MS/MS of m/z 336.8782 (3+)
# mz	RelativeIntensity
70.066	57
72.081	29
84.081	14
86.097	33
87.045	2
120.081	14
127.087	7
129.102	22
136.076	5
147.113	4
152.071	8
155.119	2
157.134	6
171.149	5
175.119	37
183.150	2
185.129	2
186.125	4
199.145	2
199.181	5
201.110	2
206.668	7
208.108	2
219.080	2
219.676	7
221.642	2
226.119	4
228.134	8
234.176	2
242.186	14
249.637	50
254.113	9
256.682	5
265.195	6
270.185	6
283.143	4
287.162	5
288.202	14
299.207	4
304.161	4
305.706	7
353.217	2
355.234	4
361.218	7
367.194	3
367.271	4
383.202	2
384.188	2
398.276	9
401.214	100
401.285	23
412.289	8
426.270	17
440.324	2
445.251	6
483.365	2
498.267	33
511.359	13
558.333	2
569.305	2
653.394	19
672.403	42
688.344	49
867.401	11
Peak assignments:
175.12 y1 +R
304.16 y2 +E
401.21 y3 +P
201.11 y3^2
498.27 y4 +P
249.64 y4^2
569.31 y5 +A
242.19 b2 +IK
440.32 b4 +VV
511.36 b5 +A
383.20 y3-H2O
384.19 y3-NH3
483.37 a5
171.15 int(VV-CO)
199.15 int(VV)
398.28 int(KVVA)
70.07 immonium P
72.08 immonium V
84.08 immonium K-NH3
86.10 immonium L/I
Best match: IKVVAPPER, 0.99
Modified residues: none
Formula: C46H81N13O12
Calculated monoisotopic mass: 1007.6128 Da
Precursor error: +0.0 ppm
Intensity explained: 53%
Bonds covered: 6 of 8
Order taken from the database: I1-K2

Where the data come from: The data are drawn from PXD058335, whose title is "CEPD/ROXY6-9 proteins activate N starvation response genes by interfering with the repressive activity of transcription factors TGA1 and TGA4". Sample origin: Arabidopsis thaliana. Experimental condition: strain: Col-0; material: root; treatment: biotin 150 µM, 1 h; extract: streptavidin pull-down of biotinylated proteins. Digestion of the proteins employed trypsin. Note that the instrument was Q Exactive HF. Peaks come from MaxQuant's processed lists, in which most multiply charged fragments are given as 1+.